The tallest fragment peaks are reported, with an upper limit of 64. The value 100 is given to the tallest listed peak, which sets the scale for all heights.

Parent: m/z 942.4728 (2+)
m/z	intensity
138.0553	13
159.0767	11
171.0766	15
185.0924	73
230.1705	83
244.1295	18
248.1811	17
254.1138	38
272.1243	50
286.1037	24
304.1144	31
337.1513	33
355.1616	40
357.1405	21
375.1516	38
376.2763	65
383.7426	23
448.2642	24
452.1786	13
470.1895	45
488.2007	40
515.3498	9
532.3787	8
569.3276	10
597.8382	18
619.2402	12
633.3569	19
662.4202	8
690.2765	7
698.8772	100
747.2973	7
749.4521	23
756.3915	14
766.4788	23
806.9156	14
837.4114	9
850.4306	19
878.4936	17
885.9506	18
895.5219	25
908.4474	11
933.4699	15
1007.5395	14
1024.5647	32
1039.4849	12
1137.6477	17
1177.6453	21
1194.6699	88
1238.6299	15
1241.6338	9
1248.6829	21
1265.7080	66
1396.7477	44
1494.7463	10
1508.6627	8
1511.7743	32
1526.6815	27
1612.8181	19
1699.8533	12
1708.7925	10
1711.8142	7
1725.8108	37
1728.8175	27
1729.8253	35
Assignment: [Acetyl]-AASTDMAGLEESFRK[TMT6plex] [0.99]
Modified residues: acetylation on the N-terminus and a TMT 6/10/11-plex tag on K15
Intensity explained: 79%
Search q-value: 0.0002
Species: Homo sapiens
Measured neutral mass: 1882.931 Da
Assigned peaks:
138.0553	13	?
159.0767	11	int(AS)
171.0766	15	?
185.0924	73	b2
230.1705	83	cleaved tag
244.1295	18	a3
248.1811	17	?
254.1138	38	b3-H2O
272.1243	50	b3
286.1037	24	int(STD-H2O)
304.1144	31	int(STD)
337.1513	33	?
355.1616	40	b4-H2O
357.1405	21	?
375.1516	38	int(ASTD)
376.2763	65	y1
383.7426	23	?
448.2642	24	?
452.1786	13	?
470.1895	45	b5-H2O
488.2007	40	b5
515.3498	9	y2-NH3
532.3787	8	y2
569.3276	10	y7²⁺
597.8382	18	y8²⁺
619.2402	12	b6
633.3569	19	y9²⁺
662.4202	8	y3-NH3
690.2765	7	b7
698.8772	100	y10²⁺
747.2973	7	b8
749.4521	23	y4-NH3
756.3915	14	y11²⁺
766.4788	23	y4
806.9156	14	y12²⁺
837.4114	9	?
850.4306	19	y13²⁺
878.4936	17	y5-NH3
885.9506	18	y14²⁺
895.5219	25	y5
908.4474	11	?
933.4699	15	precursor-H2O²⁺
1007.5395	14	y6-NH3
1024.5647	32	y6
1039.4849	12	?
1137.6477	17	y7
1177.6453	21	y8-NH3
1194.6699	88	y8
1238.6299	15	?
1241.6338	9	?
1248.6829	21	y9-NH3
1265.7080	66	y9
1396.7477	44	y10
1494.7463	10	y11-NH3
1508.6627	8	b14
1511.7743	32	y11
1526.6815	27	?
1612.8181	19	y12
1699.8533	12	y13
1708.7925	10	?
1711.8142	7	?
1725.8108	37	?
1728.8175	27	?
1729.8253	35	?

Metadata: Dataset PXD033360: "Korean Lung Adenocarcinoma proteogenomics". Origin (species): Homo sapiens. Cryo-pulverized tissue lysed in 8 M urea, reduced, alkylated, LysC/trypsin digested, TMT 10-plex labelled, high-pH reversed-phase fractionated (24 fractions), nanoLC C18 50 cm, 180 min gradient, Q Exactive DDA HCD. The sample: material: lung tissue; clinical group: never-smoker lung adenocarcinoma without EGFR or ALK alteration; extract: tryptic peptides, high-pH reversed-phase fraction, global proteome; fraction: 24. enzyme=trypsin. Acquisition: HCD on Q Exactive.